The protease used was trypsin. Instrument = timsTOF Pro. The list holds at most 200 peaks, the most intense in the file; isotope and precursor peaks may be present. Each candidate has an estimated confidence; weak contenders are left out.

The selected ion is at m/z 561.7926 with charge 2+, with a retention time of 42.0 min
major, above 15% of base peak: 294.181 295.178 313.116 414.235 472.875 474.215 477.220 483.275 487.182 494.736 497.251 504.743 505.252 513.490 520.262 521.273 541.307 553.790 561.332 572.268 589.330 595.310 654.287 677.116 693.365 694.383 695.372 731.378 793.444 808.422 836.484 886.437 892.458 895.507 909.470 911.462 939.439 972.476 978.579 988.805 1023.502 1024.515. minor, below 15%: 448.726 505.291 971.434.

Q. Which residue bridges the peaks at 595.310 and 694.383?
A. gap=99.073; residue=valine (V); residue mass=99.068

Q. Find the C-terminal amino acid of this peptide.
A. Lysine (K)

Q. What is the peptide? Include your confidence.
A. VNTNVVSDFK
Assignment confidence: near certain, 99%
Alternatives: nothing close

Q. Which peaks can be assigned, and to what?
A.
294.181	y2
595.310	y5
694.383	y6
808.422	y7
909.470	y8
1023.502	y9
414.235	int. TNVV

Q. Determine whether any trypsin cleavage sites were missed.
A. No missed cleavages.

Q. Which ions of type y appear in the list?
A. y2, y5, y6, y7, y8 and y9.

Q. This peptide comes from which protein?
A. N-terminal double-transmembrane domain-containing protein (SAMN05444388_105194, A0A1M5P117), residues 589 to 598; it is shared, with other genes numbering 1.